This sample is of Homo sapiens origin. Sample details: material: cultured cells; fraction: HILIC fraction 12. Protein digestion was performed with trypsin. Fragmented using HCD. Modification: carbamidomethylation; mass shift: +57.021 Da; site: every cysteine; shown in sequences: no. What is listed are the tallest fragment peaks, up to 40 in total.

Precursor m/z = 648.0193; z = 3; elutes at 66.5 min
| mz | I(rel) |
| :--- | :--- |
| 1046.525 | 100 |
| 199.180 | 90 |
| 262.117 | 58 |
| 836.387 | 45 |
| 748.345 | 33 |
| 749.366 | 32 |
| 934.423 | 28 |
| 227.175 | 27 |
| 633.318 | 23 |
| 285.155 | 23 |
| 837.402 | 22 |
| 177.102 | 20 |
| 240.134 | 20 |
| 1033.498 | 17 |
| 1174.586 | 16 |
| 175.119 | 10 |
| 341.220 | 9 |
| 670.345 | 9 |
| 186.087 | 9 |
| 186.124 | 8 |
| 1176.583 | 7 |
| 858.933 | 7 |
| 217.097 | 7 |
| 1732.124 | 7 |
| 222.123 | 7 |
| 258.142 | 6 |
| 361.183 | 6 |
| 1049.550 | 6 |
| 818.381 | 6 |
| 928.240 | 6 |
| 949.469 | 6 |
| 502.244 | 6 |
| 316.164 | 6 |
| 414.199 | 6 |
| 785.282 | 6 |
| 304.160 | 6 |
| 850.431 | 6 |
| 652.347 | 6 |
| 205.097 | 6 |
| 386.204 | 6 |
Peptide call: IINAVEKQPLSSNMIER
Chance of being right: 99%
Mods: none
Molecular formula: C83H144N24O27S
Monoisotopic mass: 1941.0353 Da
Error: +0.4 ppm
Intensity explained: 54%
Bonds covered: 9 of 16
Protein match: DNA polymerase epsilon subunit 2 (POLE2, P56282)
Protein's organism: Homo sapiens
Measured neutral mass: 1941.036 Da
Stretches of unproven order: A4-K7, S12-I15
What each peak is:
175.119	y1+
186.087	internal-NA
199.180	a2+
227.175	b2+
285.155	internal-NAV
304.160	y2+
341.220	b3+
386.204	internal-EKQ
414.199	internal-NAVE
749.366	y6+
818.381	y7-H2O+
836.387	y7+
949.469	y8+
1046.525	y9+
1174.586	y10+